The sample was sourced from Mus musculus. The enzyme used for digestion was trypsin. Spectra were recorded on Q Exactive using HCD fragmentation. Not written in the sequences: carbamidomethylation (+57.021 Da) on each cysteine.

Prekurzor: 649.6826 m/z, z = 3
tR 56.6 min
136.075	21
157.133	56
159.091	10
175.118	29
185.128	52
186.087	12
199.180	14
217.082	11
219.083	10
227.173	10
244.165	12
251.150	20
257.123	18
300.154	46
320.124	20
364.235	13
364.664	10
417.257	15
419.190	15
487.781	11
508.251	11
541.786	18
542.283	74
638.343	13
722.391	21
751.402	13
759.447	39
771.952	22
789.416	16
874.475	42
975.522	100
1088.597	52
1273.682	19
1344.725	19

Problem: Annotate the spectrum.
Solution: y1 +R (175.118), y2 +K[GG] (417.257), y5 +TQI (759.447), y6 +D (874.475), y7 +T (975.522), y8 +L (1088.597), y10 +GQ (1273.682), y11 +A (1344.725), y12++ +V (722.391), b2 +LA (185.128), b3 +D (300.154), a2 (157.133), int. GQ (186.087), int. TD (217.082), int. AGQ (257.123), int. DFG (320.124), int. DFGV (419.190)

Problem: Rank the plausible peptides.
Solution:
  LADFGVAGQLTDTQIK[GG]R 0.99

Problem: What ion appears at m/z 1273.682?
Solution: The ion at m/z 1273.682 is y10, corresponding to the last 10 residues (GQLTDTQIKR), charge 1+.

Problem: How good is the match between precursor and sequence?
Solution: The expected m/z is 649.6813, making the error +2.0 ppm.